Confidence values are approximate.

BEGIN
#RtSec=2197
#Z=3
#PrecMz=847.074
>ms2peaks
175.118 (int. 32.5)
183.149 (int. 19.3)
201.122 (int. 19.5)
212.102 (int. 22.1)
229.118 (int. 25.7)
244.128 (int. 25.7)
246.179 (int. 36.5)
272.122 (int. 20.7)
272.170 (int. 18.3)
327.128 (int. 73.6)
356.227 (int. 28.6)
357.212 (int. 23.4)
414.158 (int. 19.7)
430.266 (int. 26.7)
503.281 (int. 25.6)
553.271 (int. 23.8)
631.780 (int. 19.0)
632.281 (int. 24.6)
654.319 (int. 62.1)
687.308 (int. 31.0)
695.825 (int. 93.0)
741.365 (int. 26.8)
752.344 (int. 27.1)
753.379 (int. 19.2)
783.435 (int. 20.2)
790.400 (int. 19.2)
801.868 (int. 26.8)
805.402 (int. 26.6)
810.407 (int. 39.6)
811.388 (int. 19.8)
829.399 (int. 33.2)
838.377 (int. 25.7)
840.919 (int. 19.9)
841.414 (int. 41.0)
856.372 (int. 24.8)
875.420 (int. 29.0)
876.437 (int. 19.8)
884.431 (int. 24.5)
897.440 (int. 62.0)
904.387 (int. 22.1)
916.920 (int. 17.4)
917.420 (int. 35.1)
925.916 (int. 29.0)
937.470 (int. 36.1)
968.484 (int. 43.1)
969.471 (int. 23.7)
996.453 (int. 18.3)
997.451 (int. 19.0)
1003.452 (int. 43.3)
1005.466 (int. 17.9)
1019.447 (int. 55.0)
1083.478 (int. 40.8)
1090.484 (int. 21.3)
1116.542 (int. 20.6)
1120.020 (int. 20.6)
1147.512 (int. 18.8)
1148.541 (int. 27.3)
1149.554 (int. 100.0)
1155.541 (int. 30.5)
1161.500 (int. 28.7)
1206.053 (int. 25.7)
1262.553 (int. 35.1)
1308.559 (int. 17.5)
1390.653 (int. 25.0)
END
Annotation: {"246.18": "y2", "503.28": "y4", "790.40": "y6", "937.47": "y7", "1149.55": "y9", "1120.02": "y18^2+", "1155.54": "y19^2+", "1206.05": "y20^2+", "876.44": "b8", "1390.65": "b12", "695.83": "b12^2+", "801.87": "b14^2+", "875.42": "b15^2+", "925.92": "b16^2+", "1083.48": "b18^2+", "1147.51": "b19^2+", "356.23": "y3-H2O", "357.21": "y3-NH3", "687.31": "b12-NH3^2+", "916.92": "b16-H2O^2+", "917.42": "b16-NH3^2+", "244.13": "internal TAA"}
Leading candidate: KTAAYGHFGRED[Carbamidomethyl]PDFTWEQVK [25%]; else KTAAYGHFGRE[Carbamidomethyl]DPDFTWEQVK [25%]; else KTAAYGH[Carbamidomethyl]FGREDPDFTWEQVK [15%]
Precursor neutral mass: 2538.200 Da

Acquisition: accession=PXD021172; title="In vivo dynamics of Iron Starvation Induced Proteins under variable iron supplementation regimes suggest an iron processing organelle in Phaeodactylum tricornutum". Source species: Phaeodactylum tricornutum. The sample: material: cells. Proteins were cut into peptides with trypsin. Spectrometer: Q Exactive Plus.